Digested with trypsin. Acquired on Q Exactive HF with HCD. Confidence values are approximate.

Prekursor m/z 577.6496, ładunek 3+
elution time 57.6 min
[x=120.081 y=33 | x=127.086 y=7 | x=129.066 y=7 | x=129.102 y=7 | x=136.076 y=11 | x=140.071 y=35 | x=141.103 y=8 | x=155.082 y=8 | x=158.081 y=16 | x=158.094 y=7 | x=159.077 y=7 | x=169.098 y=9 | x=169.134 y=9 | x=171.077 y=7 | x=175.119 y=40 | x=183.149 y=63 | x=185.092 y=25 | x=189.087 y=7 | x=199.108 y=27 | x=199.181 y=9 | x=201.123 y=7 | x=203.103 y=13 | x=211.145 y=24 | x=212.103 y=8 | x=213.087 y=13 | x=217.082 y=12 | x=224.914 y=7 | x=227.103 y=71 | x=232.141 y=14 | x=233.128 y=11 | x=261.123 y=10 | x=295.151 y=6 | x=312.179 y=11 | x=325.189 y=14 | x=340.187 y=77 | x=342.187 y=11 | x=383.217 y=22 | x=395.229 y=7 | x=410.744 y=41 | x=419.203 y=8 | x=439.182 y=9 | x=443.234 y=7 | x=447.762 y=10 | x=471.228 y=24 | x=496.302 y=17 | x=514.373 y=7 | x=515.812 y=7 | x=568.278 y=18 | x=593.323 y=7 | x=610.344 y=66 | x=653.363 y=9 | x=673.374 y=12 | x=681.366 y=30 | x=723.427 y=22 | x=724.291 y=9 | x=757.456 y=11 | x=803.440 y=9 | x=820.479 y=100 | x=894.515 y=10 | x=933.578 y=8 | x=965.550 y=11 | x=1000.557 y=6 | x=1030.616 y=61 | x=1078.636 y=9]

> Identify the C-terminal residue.
Arginine [R].

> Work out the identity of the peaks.
y1 (175.119), y2 (312.179), y3 (383.217), y4 (496.302), y5 (610.344), y6 (723.427), y7 (820.479), y7(2+) (410.744), y9 (1030.616), y9(2+) (515.812), y1-NH3 (158.094), y2-NH3 (295.151), y5-NH3 (593.323), b2-H2O (213.087), b4-H2O (439.182), a2 (203.103), internal PIN (325.189), internal PEL (340.187), internal LMP (342.187), internal PELM (471.228), internal PELMP (568.278), internal PELMPL (681.366)

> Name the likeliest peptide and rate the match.
ETPELMPLPINLAHR
ID confidence: 99%

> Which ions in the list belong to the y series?
y1, y2, y3, y4, y5, y6, y7 and y9.

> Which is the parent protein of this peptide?
S-adenosylmethionine synthase (metK, A0ABY6I250), residues 140 to 154; number of other genes with the same peptide: 1.